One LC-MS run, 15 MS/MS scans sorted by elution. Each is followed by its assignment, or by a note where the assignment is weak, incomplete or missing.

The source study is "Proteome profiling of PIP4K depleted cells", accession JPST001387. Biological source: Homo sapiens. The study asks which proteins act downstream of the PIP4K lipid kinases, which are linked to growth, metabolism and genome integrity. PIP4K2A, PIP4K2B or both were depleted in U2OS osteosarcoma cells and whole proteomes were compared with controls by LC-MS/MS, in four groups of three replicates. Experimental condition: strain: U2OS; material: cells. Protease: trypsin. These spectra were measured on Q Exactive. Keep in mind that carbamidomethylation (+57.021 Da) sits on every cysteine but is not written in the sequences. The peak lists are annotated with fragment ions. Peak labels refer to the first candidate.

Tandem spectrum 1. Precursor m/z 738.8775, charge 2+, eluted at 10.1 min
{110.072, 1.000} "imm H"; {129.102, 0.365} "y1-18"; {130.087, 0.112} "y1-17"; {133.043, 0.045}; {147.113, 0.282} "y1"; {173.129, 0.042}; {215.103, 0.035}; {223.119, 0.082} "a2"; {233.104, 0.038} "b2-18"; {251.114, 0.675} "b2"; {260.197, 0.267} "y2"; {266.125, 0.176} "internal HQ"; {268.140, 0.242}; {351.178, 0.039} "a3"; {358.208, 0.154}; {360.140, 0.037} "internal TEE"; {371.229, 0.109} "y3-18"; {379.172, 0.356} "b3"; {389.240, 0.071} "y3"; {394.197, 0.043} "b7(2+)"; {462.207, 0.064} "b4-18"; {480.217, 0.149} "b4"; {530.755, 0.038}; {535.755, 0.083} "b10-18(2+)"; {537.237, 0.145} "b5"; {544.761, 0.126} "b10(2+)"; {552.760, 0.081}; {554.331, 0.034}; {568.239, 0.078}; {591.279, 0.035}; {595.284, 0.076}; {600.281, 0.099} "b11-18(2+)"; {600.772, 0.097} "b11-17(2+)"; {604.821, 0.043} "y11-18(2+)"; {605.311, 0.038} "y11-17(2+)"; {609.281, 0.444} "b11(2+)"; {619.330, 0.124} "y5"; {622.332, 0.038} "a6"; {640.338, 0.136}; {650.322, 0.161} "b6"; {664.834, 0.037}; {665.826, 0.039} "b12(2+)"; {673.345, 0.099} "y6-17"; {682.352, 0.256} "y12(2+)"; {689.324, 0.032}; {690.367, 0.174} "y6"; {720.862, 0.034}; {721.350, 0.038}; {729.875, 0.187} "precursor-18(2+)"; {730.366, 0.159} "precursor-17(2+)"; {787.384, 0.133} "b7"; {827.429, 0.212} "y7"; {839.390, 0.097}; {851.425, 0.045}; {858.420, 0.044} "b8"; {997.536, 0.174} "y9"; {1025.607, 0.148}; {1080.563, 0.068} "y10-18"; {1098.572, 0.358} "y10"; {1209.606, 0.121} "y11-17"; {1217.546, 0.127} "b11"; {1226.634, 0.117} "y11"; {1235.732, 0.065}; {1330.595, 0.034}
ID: [+42.0106]-AHQTGIHATEELK
Match probability: 99%
Other possibilities: -
Mods: acetylation on the N-terminus
Backbone bonds with an ion: 11 of 12
Protein match: Twinfilin-2 (TWF2, Q6IBS0)

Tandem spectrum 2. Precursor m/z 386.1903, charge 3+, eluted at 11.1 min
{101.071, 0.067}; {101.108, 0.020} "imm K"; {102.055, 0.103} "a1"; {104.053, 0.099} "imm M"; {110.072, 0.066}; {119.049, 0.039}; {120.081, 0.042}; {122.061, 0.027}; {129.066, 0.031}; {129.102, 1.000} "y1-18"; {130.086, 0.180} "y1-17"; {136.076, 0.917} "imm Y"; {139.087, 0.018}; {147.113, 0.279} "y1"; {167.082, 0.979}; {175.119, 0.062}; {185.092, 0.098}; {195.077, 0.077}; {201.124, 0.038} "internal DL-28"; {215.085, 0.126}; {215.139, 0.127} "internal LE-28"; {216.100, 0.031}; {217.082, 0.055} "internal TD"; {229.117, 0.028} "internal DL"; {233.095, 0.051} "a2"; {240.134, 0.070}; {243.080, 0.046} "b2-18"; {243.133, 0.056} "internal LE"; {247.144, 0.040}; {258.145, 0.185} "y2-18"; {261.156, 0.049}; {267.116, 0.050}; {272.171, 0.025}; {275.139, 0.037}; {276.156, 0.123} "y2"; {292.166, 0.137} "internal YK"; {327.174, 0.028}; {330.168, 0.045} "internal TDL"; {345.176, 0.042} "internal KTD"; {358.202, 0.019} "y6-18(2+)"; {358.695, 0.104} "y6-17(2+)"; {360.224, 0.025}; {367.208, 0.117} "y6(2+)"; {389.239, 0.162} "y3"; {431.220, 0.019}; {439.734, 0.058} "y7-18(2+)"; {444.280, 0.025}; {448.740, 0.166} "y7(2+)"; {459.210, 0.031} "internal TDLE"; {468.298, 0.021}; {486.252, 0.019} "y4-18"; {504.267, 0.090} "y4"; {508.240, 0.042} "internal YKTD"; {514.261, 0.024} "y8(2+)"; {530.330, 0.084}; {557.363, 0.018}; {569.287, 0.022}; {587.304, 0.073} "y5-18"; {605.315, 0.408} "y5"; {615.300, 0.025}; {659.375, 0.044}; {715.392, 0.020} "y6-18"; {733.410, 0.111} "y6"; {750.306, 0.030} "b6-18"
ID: EMYKTDLEK
Match probability: 99%
Other possibilities: -
Mods: none
Backbone bonds with an ion: 8 of 8

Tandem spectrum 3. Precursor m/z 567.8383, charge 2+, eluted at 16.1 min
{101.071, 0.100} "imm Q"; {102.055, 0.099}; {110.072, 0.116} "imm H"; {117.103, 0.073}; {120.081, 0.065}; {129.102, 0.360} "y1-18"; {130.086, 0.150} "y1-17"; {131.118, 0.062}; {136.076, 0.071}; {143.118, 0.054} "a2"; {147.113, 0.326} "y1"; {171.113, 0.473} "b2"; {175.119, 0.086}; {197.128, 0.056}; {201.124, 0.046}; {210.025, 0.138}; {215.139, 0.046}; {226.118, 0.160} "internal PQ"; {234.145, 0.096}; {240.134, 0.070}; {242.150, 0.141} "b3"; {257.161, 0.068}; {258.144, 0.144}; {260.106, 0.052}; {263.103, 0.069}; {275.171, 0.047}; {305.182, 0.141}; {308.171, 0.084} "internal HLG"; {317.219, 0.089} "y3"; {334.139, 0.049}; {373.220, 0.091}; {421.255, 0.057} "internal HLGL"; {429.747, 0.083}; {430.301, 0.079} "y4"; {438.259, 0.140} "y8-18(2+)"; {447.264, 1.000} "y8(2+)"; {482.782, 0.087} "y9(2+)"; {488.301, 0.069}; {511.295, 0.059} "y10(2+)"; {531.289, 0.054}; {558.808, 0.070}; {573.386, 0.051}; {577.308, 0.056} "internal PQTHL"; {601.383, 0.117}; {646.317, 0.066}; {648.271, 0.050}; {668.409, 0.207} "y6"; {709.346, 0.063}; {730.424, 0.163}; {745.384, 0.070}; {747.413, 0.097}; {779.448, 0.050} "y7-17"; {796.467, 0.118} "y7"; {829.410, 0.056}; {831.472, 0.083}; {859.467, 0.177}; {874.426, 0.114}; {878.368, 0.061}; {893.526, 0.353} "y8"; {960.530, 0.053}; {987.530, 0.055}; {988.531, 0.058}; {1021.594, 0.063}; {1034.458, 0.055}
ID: LGAPQTHLGLK
Match probability: 90%
Other possibilities: -
Mods: none
Backbone bonds with an ion: 8 of 10
Probable co-eluting peptide: RAFLIEEQK [z=2] - y2 275.17, b4 488.30, b5 601.38, b6 730.42, b7 859.47, b8 987.53

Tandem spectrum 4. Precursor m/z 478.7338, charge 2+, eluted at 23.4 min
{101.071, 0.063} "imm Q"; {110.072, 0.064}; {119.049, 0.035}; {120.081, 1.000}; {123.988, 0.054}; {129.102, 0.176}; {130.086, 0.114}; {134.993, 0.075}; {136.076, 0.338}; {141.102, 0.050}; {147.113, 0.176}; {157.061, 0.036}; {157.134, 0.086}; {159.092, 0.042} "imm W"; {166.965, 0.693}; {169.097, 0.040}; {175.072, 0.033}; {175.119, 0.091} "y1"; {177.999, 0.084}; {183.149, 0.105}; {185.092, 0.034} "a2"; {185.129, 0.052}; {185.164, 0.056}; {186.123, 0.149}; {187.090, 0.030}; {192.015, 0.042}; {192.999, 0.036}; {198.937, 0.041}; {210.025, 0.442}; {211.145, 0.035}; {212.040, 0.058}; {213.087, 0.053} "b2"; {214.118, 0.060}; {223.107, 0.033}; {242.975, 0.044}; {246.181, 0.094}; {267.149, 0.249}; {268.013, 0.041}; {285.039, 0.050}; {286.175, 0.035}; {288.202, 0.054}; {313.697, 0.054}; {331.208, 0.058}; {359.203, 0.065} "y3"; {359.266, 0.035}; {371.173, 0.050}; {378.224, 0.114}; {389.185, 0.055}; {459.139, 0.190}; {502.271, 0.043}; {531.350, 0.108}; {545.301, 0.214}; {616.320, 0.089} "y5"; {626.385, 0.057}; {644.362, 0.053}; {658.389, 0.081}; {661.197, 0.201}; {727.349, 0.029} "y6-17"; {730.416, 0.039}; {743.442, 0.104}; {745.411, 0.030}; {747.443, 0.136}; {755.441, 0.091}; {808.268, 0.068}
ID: DPQAWPSR
Match probability: 90%
Other possibilities: -
Mods: none
Backbone bonds with an ion: 4 of 7
Protein match: Necdin (NDN, Q99608)

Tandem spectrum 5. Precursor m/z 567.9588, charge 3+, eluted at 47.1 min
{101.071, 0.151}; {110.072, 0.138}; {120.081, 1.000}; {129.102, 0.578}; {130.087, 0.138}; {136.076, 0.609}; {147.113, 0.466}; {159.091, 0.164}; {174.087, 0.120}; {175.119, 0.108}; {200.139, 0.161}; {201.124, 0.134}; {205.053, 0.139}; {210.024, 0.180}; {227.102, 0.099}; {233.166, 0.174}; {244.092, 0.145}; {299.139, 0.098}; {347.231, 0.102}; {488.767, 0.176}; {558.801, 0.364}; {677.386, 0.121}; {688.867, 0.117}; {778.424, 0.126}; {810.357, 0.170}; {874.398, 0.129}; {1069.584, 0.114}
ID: not identified

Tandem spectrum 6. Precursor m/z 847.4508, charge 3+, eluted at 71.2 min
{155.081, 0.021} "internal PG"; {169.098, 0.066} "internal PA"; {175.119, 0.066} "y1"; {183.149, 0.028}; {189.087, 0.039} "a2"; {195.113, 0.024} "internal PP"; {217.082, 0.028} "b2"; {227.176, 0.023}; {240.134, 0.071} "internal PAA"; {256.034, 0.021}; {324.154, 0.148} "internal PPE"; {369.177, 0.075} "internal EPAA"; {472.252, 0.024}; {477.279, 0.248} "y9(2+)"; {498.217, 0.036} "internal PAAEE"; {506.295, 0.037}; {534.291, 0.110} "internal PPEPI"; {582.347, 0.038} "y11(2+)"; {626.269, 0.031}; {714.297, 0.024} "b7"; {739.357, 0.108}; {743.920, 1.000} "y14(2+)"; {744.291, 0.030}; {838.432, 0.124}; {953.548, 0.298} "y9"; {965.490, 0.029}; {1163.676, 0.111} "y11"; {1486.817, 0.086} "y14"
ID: SEPAAEEGALVPPEPIPGTAQPVKR
Match probability: 90%
Other possibilities: -
Mods: none
Backbone bonds with an ion: 6 of 24
Protein match: Tether containing UBX domain for GLUT4 (ASPSCR1, Q9BZE9)

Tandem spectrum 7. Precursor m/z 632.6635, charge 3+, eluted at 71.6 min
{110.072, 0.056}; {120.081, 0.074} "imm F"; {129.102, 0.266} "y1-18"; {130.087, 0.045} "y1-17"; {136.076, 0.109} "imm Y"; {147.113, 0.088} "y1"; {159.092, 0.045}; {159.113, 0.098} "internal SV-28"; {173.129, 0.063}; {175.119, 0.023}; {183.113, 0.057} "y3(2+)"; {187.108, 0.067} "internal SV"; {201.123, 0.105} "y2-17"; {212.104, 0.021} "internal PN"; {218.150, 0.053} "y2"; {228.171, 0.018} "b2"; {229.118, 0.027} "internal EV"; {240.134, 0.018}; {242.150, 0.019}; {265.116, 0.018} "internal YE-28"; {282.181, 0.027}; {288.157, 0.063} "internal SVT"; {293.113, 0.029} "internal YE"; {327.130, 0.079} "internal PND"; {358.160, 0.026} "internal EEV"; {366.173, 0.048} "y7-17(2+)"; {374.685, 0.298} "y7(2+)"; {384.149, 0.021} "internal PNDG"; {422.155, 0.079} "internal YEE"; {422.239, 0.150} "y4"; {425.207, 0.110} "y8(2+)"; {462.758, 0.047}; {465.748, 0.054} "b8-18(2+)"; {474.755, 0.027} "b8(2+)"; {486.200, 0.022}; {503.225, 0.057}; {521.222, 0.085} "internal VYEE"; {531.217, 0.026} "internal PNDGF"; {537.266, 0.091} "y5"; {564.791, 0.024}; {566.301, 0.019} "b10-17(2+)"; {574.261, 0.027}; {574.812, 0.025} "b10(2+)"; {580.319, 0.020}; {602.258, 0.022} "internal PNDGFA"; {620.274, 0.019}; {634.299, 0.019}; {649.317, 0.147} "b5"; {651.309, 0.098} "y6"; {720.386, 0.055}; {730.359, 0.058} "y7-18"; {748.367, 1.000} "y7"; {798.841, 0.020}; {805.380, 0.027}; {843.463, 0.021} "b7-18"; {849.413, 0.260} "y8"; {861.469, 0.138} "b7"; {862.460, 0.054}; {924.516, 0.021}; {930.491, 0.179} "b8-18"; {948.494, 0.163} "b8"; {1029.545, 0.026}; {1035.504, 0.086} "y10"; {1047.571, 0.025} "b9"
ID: KVYEEVLSVTPNDGFAK
Match probability: 99%
Other possibilities: -
Mods: none
Backbone bonds with an ion: 12 of 16
Protein match: Aspartyl/asparaginyl beta-hydroxylase (ASPH, Q12797)

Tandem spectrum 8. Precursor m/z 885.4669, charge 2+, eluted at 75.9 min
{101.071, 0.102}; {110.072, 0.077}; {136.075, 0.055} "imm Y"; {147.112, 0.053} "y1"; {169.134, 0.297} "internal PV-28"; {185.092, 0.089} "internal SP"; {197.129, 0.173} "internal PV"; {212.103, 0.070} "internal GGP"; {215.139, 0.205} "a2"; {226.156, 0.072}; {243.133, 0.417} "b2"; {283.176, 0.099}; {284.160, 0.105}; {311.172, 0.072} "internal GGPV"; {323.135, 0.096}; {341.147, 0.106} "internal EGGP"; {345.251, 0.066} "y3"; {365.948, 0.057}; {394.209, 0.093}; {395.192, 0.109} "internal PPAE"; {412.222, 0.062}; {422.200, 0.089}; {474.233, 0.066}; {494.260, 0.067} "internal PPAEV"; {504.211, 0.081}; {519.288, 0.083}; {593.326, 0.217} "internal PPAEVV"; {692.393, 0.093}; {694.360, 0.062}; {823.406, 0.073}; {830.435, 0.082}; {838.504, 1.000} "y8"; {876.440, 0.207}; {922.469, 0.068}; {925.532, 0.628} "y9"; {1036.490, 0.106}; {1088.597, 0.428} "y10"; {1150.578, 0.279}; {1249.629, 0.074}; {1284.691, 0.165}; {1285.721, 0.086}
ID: LEEGGPVYSPPAEVVVK
Match probability: 90%
Other possibilities: -
Mods: none
Backbone bonds with an ion: 6 of 16
Protein match: Mitochondrial proton/calcium exchanger protein (LETM1, O95202)

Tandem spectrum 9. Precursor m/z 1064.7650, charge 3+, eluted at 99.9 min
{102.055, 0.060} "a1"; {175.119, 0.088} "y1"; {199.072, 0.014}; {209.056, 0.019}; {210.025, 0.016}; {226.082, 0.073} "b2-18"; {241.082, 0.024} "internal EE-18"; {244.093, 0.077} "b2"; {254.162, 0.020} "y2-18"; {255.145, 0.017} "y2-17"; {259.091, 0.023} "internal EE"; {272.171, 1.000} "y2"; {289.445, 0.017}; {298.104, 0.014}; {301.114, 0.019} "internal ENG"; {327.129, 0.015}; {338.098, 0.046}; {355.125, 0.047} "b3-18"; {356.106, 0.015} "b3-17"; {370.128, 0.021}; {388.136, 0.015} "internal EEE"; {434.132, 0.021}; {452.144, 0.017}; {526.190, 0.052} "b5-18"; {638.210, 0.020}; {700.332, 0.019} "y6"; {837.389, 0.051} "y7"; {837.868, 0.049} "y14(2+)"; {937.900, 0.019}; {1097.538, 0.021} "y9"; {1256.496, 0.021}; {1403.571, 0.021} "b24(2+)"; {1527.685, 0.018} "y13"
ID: ENENGEEEEEEAEFGEEDLFHQQGDPR
Match probability: 90%
Other possibilities: -
Mods: none
Backbone bonds with an ion: 9 of 26
Protein match: Lamin-B2 (LMNB2, Q03252)

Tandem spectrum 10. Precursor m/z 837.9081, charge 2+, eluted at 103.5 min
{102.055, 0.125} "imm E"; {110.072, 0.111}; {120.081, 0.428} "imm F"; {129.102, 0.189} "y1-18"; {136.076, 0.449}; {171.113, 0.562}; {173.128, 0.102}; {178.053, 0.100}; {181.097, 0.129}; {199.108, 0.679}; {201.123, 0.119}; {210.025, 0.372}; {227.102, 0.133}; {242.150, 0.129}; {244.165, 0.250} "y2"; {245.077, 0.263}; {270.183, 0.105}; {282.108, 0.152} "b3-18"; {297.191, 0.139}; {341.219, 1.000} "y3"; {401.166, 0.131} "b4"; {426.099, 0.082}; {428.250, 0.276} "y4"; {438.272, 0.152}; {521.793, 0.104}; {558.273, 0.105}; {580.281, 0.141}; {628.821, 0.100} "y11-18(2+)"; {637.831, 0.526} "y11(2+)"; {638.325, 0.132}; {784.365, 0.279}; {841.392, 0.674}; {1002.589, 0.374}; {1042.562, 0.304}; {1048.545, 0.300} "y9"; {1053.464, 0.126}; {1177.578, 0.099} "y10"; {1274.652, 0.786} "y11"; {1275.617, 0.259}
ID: DSPTPETFQMLSPPK
Match probability: 90%
Other possibilities: -
Mods: none
Backbone bonds with an ion: 6 of 14

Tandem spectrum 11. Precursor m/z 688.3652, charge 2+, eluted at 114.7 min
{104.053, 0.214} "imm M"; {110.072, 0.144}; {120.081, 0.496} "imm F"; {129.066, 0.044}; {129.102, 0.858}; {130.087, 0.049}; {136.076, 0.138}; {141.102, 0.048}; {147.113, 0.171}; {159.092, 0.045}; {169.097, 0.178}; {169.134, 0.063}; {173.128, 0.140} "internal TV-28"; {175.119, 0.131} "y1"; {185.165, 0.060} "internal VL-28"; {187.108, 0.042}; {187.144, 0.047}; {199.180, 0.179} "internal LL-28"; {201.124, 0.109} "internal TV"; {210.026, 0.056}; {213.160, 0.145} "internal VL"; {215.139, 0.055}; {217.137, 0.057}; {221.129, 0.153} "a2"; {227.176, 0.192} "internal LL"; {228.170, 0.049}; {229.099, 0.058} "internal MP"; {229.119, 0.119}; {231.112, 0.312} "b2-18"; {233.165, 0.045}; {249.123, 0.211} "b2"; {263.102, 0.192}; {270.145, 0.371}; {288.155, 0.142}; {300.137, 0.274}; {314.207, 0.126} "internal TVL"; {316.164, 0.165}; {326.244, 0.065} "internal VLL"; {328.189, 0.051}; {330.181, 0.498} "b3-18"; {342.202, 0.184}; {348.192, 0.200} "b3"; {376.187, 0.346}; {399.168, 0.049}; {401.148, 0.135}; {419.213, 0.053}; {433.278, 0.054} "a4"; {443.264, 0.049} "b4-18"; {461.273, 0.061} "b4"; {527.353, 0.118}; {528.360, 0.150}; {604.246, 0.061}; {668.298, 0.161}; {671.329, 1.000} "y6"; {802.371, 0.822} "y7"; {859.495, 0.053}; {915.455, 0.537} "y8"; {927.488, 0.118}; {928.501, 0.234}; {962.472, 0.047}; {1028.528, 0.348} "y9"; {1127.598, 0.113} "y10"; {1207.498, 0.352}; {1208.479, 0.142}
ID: FTVLLMPNGPMR
Match probability: 99%
Other possibilities: -
Mods: none
Backbone bonds with an ion: 6 of 11
Protein match: Proliferation-associated protein 2G4 (PA2G4, Q9UQ80)

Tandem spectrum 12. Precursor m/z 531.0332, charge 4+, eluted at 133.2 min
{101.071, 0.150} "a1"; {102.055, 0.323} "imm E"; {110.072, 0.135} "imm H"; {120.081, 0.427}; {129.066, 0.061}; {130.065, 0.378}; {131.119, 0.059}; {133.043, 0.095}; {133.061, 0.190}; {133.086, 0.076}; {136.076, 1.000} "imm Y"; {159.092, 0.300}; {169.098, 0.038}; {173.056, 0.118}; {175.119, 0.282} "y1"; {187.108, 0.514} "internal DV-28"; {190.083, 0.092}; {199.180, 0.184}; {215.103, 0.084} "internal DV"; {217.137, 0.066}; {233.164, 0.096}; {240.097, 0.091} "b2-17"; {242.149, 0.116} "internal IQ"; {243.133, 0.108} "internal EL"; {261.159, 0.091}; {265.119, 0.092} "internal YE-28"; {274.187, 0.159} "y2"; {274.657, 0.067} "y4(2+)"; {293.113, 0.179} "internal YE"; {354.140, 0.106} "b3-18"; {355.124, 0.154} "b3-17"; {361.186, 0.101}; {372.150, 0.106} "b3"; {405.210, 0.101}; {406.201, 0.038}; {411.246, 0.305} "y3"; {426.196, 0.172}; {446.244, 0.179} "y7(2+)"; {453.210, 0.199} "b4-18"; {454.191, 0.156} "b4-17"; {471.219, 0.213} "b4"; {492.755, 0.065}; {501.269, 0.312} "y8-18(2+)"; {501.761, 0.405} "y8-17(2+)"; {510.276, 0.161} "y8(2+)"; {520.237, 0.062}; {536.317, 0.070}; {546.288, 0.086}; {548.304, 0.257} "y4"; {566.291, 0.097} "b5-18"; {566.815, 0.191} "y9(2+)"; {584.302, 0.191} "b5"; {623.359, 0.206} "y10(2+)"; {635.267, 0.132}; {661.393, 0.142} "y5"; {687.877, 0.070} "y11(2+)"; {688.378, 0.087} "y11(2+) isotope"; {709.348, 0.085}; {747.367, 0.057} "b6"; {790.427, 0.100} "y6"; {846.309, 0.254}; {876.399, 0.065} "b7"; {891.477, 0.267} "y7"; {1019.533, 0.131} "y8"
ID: QQDVIYELIQTELHHVR
Match probability: 99%
Other possibilities: -
Mods: none
Backbone bonds with an ion: 14 of 16
Protein match: Rho guanine nucleotide exchange factor 2 (ARHGEF2, Q92974)

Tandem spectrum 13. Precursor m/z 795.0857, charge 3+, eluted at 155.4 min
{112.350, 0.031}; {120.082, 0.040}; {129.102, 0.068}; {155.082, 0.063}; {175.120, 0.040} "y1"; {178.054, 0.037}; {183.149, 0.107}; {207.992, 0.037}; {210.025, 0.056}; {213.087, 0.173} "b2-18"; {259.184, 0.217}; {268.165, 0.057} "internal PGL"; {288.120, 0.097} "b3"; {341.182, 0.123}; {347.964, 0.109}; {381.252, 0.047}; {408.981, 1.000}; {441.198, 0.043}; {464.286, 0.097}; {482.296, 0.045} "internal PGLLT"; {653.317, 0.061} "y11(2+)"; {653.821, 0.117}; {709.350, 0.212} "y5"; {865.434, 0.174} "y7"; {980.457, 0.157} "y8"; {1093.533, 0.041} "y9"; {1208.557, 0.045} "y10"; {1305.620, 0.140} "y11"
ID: ETGVPGLLTPLPDLDGVYELER
Match probability: 90%
Other possibilities: -
Mods: none
Backbone bonds with an ion: 8 of 21
Protein match: 2-(3-amino-3-carboxypropyl)histidine synthase subunit 2 (DPH2, Q9BQC3)

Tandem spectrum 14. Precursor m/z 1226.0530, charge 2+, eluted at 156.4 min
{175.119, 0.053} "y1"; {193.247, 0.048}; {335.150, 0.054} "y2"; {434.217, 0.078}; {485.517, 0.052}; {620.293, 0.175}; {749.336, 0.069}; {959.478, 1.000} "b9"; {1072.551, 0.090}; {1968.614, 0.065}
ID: EGPPAHKLEM[+15.9949]PRQPDCQECR
Match probability: 60%
Other possibilities: -

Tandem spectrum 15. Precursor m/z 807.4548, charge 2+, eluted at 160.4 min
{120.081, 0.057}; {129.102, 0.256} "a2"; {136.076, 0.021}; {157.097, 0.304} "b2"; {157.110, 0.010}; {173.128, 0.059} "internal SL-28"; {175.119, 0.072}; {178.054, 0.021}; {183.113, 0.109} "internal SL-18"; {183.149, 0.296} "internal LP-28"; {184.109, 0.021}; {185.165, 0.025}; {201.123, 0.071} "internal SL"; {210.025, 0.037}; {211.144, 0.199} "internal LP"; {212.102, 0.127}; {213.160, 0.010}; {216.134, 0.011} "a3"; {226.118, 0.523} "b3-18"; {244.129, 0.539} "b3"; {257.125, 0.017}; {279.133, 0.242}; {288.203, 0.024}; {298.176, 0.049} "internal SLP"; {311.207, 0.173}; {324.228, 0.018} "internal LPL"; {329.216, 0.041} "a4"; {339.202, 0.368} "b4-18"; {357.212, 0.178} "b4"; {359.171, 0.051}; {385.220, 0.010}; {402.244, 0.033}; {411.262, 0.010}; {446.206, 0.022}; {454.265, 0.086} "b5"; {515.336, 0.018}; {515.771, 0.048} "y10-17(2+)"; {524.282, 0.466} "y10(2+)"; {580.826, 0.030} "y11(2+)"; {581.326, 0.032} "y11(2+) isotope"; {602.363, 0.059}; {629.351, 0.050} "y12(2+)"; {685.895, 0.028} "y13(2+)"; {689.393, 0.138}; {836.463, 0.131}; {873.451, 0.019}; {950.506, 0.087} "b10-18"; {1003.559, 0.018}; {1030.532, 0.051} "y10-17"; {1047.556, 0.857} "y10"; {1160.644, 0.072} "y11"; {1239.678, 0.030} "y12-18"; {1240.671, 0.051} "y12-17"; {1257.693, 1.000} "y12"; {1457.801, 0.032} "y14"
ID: VGSLPLEKGSPVTTTK
Match probability: 90%
Other possibilities: -
Mods: none
Backbone bonds with an ion: 5 of 15
Protein match: G protein-regulated inducer of neurite outgrowth 1 (GPRIN1, Q7Z2K8)